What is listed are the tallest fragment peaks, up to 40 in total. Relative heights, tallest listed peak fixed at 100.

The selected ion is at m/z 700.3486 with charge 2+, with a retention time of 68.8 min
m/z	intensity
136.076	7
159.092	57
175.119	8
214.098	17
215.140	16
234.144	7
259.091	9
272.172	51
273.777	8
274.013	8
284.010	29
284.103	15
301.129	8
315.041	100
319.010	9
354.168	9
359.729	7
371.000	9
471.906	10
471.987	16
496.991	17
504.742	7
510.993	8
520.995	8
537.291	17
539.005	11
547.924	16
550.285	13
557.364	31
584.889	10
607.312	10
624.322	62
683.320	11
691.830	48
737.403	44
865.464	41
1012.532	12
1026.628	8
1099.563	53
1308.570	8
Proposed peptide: WNSFQLSHQPR
Posterior probability: 99%
Not ruled out: none in contention
Modified residues: none | Calculated monoisotopic mass: 1398.6793 Da | Precursor mass error: +2.4 ppm | Backbone bonds with an ion: 9 of 10 | Order not fixed by the main ion series: H8-Q9
Identified fragments:
136.076	7	unassigned
159.092	57	imm(W)
175.119	8	y1
214.098	17	unassigned
215.140	16	unassigned
234.144	7	unassigned
259.091	9	unassigned
272.172	51	y2
273.777	8	unassigned
274.013	8	unassigned
284.010	29	unassigned
284.103	15	b2-NH3
301.129	8	b2
315.041	100	unassigned
319.010	9	unassigned
354.168	9	unassigned
359.729	7	unassigned
371.000	9	unassigned
471.906	10	unassigned
471.987	16	unassigned
496.991	17	unassigned
504.742	7	unassigned
510.993	8	unassigned
520.995	8	unassigned
537.291	17	y4
539.005	11	unassigned
547.924	16	unassigned
550.285	13	y9(2+)
557.364	31	unassigned
584.889	10	unassigned
607.312	10	y10(2+)
624.322	62	y5
683.320	11	unassigned
691.830	48	prec-NH3(2+)
737.403	44	y6
865.464	41	y7
1012.532	12	y8
1026.628	8	unassigned
1099.563	53	y9
1308.570	8	unassigned

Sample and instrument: The sample was prepared from Homo sapiens. Proteins were subjected to digestion with trypsin. MS2 fragmentation method: HCD.